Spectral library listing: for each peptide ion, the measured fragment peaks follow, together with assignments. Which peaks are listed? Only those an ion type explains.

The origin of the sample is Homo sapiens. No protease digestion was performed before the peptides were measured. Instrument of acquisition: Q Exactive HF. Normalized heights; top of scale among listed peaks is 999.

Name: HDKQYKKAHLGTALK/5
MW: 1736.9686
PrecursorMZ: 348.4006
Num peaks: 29
129.102 999 y1-H2O
130.086 680 y1-NH3
131.082 16 internal GT-CO
136.076 75 imm(Y)
141.066 26 internal GT-H2O
143.118 26 internal LG-CO
147.113 742 y1
157.134 83 internal AL-CO
159.077 30 internal GT
171.113 33 internal LG
173.092 44 internal TA
182.092 25 b3-H2O^2
185.128 31 internal AL
242.186 93 y2-H2O
243.169 29 y2-NH3
244.130 38 internal DK
251.151 25 internal HL
253.093 286 b2
260.197 472 y2
331.234 193 y3
381.188 109 b3
400.707 45 b6^2
432.282 38 y4
489.301 64 y5
500.273 41 b8^2
568.801 41 b9^2
672.308 39 b5
1306.697 89 b11
1390.735 78 b12-NH3
Estimated confidence: 0.99

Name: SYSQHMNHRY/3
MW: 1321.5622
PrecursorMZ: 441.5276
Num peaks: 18
101.071 29 imm(Q)
110.072 270 imm(H)
136.076 320 imm(Y)
216.098 65 internal SQ
223.108 999 a2
251.102 59 b2
269.106 23 internal HM
335.146 56 internal SQH-H2O
338.182 51 y2
353.157 63 internal SQH
475.241 73 y3
484.711 25 y7-NH3^2
572.253 17 y4-NH3
589.284 178 y4
703.293 22 y5-NH3
720.324 310 y5
857.384 402 y6
1072.473 205 y8
Estimated confidence: 0.99